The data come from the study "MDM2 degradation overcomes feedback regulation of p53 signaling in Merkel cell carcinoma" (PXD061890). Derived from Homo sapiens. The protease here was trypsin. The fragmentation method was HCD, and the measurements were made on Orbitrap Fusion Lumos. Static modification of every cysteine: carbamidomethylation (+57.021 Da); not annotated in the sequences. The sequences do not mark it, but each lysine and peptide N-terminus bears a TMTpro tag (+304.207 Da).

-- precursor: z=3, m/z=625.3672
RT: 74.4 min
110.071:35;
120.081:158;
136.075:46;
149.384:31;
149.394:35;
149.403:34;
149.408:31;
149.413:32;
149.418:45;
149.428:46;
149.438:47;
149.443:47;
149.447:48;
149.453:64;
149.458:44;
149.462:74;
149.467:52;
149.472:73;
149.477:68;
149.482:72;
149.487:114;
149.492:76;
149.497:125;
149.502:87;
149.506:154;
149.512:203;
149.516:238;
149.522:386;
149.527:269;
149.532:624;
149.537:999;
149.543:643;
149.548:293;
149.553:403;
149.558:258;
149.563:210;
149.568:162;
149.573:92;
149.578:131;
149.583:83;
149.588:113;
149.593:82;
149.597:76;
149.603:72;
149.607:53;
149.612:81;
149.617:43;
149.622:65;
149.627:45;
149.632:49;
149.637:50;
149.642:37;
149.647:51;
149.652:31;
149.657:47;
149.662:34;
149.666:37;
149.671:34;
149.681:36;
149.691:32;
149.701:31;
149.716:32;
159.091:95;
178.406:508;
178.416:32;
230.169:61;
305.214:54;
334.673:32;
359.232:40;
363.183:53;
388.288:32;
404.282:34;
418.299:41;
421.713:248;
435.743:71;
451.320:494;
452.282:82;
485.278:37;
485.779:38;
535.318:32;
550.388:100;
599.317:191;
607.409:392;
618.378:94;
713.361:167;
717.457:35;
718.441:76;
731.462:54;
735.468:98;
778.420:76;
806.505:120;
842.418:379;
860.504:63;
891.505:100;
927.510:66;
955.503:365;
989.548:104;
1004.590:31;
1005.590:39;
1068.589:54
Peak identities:
451.320,y1+ +K
550.388,y2+ +V
607.409,y3+ +G
735.468,y4+ +Q
806.505,y5+ +A
452.282,b1+ +F
599.317,b2+ +M[+15.9949]
842.418,b4+ +WG
955.503,b5+ +L
1068.589,b6+ +I
717.457,y4-H2O+
718.441,y4-NH3+
535.318,b2-CH4SO+
778.420,b4-CH4SO+
891.505,b5-CH4SO+
1004.590,b6-CH4SO+
927.510,a5+
120.081,immonium F
159.091,immonium W
305.214,cleaved tag
1005.590,b6-CH4SO+ isotope
Leading candidate: FM[+15.9949]WGLIAQGVK (99%)
Calculated monoisotopic mass: 1873.0781 Da
Precursor error: +0.9 ppm
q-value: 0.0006
Species: Homo sapiens
Precursor neutral mass: 1873.080 Da
Specificity: one end was not made by the enzyme
Residues whose order the peaks leave open: W3-G4